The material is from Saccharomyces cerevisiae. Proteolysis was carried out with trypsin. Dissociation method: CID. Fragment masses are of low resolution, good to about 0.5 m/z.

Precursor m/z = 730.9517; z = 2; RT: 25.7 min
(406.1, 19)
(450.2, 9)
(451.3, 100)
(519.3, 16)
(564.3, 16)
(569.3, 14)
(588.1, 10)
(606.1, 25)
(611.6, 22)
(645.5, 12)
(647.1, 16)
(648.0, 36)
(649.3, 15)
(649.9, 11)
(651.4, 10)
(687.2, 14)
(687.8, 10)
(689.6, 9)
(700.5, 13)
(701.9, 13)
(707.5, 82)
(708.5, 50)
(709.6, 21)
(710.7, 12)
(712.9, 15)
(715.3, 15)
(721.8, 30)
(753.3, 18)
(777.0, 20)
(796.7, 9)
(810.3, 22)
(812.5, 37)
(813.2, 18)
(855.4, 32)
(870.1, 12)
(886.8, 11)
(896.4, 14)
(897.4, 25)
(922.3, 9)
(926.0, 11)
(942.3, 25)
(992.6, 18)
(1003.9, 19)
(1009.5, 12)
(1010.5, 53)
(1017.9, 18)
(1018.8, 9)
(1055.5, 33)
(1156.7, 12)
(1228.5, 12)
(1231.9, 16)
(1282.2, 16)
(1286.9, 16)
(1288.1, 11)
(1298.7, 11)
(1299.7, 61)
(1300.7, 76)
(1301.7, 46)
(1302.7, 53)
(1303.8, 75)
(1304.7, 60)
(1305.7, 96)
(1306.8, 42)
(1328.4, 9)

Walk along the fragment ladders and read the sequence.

The precursor ion at m/z 730.9517 carries charge 2+, so its neutral mass is 1459.889 Da.

Take water plus a proton (19.018) as the start and read the y series from the C-terminus:
y1 451.3: +432.3 = K(+304.21)
y2 564.3: +113.0 = L/I
y3 651.4: +87.1 = S
y5 855.4: +204.0 = a mass that would fit F + G, or G + M(+15.99)
y6 942.3: +86.9 = S
y7 1055.5: +113.2 = L/I
Between the last y ion and the whole peptide (MH+): 405.4 = T with the terminal +304.21

Starting from a proton (1.007), the b series reads from the N-terminus:
b1 406.1: +405.1 = T with the terminal +304.21
b2 519.3: +113.2 = L/I
b3 606.1: +86.8 = S
b4 753.3: +147.2 = F
b5 810.3: +57.0 = G
b6 897.4: +87.1 = S
b7 1010.5: +113.1 = L/I
Spacing between the final b ion and MH+ minus water: 432.4 = K(+304.21)

Sequence matched: [+304.2054]-TLSFGSLK[+304.2054] (theoretical mass 1459.886 Da). Telling L from I takes more than these masses.

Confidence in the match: almost certain
Peaks accounted for: b1 (406.1), y1 (451.3), b2 (519.3), y2 (564.3), b3-H2O (588.1), b3 (606.1), y3 (651.4), p-H2O^2 (721.8), b4 (753.3), b5 (810.3), y5 (855.4), b6 (897.4), y6 (942.3), b7-H2O (992.6), b7 (1010.5), y7 (1055.5)